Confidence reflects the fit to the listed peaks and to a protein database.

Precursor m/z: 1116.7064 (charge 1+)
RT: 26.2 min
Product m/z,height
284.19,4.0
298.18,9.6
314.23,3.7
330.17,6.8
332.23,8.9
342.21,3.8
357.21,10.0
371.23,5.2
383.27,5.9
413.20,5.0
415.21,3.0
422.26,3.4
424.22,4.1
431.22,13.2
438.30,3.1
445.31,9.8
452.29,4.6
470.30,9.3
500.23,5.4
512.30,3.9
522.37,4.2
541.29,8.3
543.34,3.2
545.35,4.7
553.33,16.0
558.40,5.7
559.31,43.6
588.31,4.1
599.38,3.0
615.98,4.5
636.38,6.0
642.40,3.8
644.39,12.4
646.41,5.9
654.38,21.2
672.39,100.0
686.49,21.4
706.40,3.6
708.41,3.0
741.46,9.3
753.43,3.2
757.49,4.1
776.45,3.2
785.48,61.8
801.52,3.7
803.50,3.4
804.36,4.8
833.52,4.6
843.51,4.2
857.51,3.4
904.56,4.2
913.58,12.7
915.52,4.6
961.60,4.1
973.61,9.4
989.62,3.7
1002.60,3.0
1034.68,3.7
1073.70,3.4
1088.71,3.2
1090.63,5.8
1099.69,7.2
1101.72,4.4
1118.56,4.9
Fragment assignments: 332.23 y3; 445.31 y4; 558.40 y5; 686.49 y6; 801.52 y7; 431.22 b4; 559.31 b5; 672.39 b6; 785.48 b7; 913.58 b8; 541.29 b5-H2O; 654.38 b6-H2O; 644.39 a6; 757.49 a7; 1099.69 precursor-NH3; 330.17 TLD internal; 357.21 LDK internal; 470.30 LDKL internal
Peptide candidates:
1) TTLDKLLKGK | confident, 99%
Formula: C50H93N13O15; Monoisotopic mass: 1115.6914 Da; Mass error: +6.9 ppm; Bonds covered: 6 of 9; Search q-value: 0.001; Source protein: Desmoplakin (DSP, P15924); Organism: Homo sapiens; Stretches of unproven order: T1-L3, G9-K10

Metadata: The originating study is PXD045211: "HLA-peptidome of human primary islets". The biological material was derived from Homo sapiens. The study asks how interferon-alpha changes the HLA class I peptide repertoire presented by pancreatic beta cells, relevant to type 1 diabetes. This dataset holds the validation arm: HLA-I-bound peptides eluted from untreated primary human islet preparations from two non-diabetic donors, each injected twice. Protease: none. Measured on timsTOF SCP.